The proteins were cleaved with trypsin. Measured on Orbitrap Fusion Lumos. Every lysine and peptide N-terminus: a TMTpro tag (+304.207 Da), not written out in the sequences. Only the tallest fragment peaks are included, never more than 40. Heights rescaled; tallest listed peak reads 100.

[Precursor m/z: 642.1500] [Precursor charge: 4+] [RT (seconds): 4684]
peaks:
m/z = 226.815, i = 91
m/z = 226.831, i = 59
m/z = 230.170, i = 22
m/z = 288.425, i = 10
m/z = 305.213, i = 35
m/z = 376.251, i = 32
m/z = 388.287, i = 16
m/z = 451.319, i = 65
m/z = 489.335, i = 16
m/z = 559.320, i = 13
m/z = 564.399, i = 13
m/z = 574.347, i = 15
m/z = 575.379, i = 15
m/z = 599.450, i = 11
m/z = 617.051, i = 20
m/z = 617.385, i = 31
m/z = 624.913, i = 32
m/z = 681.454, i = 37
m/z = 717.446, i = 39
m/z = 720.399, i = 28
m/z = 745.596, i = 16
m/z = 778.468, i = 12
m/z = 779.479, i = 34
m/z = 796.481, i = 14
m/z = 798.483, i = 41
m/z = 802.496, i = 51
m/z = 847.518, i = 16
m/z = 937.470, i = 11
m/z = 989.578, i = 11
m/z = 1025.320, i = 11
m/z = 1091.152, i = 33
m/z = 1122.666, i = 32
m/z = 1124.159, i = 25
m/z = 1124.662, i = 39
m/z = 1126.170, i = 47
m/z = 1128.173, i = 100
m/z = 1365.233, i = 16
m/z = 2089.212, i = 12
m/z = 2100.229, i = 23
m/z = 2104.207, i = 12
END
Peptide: ALLDKVLPREEELK
Estimated probability: 0.99
Modifications: only the fixed ones
Chemical formula: C98[13C]21H204N22[15N]6O32
Calculated monoisotopic mass: 2564.5723 Da
Precursor error: -0.6 ppm
Intensity explained: 29%
Backbone bonds with an ion: 8 of 13
Measured neutral mass: 2564.571 Da
Identified fragments:
mz,ion
305.213,intact tag
376.251,b_1
451.319,y_1
489.335,b_2
564.399,y_2
575.379,b_5^2
617.051,y_10^3
617.385,y_10^3 13C
624.913,b_6^2
681.454,b_7^2
717.446,b_4